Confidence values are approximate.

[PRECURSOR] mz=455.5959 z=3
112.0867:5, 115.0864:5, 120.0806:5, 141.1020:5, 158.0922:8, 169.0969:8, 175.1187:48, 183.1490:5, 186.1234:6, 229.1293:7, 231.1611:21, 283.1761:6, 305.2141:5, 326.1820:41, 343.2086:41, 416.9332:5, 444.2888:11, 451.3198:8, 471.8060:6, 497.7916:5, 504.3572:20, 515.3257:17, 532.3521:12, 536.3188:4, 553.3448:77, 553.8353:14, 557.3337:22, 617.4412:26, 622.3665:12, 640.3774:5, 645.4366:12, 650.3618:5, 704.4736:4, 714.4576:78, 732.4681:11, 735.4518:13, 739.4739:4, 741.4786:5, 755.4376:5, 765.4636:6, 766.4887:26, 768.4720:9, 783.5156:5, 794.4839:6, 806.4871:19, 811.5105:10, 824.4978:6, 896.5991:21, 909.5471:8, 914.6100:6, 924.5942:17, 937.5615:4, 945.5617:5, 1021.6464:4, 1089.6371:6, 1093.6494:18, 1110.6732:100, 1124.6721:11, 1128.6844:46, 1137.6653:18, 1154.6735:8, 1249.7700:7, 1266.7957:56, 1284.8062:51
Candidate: [TMTpro]-RALS[Phospho]PLPAR 0.99
Chemical formula: C51[13C]7H103N16[15N]2O17P
Bond coverage: 6 of 8
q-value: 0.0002
What each peak is:
175.1187 y1
343.2086 y3
553.3448 y5
231.1611 b1++
532.3521 b2
645.4366 b3
158.0922 y1-NH3
229.1293 y2-NH3
326.1820 y3-NH3
536.3188 y5-NH3
622.3665 y6-H3PO4
735.4518 y7-H3PO4
806.4871 y8-H3PO4
515.3257 b2-NH3
714.4576 b4-H3PO4
811.5105 b5-H3PO4
924.5942 b6-H3PO4
1021.6464 b7-H3PO4
504.3572 a2
617.4412 a3
141.1020 int PA-CO
169.0969 int PA
112.0867 R-NH3 immonium
305.2141 intact tag

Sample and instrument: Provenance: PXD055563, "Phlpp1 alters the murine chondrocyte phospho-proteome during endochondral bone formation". Organism: Mus musculus. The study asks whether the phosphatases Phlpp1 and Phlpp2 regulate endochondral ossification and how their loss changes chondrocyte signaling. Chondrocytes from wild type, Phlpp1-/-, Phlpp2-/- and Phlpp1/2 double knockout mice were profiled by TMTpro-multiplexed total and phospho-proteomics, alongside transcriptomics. The sample: material: chondrocytes; extract: phosphopeptide enriched (Fe-NTA); fraction: 11. Protease for the digest: trypsin. The experiment used Orbitrap Fusion Lumos as its mass spectrometer.